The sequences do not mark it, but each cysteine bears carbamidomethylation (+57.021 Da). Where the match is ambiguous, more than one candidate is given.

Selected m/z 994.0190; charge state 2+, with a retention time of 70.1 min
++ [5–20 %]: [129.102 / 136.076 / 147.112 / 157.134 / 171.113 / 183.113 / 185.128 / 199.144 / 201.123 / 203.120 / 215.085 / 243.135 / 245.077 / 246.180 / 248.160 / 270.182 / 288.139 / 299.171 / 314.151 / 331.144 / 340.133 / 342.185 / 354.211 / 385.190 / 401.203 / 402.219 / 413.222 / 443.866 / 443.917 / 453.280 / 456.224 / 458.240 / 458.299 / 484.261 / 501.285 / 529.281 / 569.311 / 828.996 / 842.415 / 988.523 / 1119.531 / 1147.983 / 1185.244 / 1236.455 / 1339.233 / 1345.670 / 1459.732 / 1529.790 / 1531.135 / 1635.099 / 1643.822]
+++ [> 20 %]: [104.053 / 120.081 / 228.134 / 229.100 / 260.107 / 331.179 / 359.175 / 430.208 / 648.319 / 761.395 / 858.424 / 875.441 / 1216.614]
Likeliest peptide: AGMVVAIEPMINLGTDEVK (99%)
Monoisotopic mass: 1986.0166 Da | Mass error: +3.5 ppm | Cleavages seen: 12 of 18 | Source protein: Methionine aminopeptidase (map, A0A0B7GVS1)
Matched peaks:
104.053	M immonium
129.102	y1-H2O
147.112	y1
157.134	int AI-CO
171.113	int VA
185.128	int AI
199.144	int VV
228.134	int IN
229.100	int PM
243.135	int IE
245.077	int DE
246.180	y2
260.107	b3
270.182	int VVA
288.139	int GMV
331.179	a4
342.185	int PMI
359.175	b4
456.224	int PMIN
458.240	b5
501.285	a6
529.281	b6
569.311	int PMINL
648.319	y6
761.395	y7
858.424	y8-NH3
875.441	y8
988.523	y9
1216.614	y11
1345.670	y12
1529.790	y14

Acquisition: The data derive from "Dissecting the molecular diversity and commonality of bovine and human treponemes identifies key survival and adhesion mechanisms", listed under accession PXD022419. Sample details: material: cell pellet. Digested with trypsin. Mass spectrometer used: Q Exactive.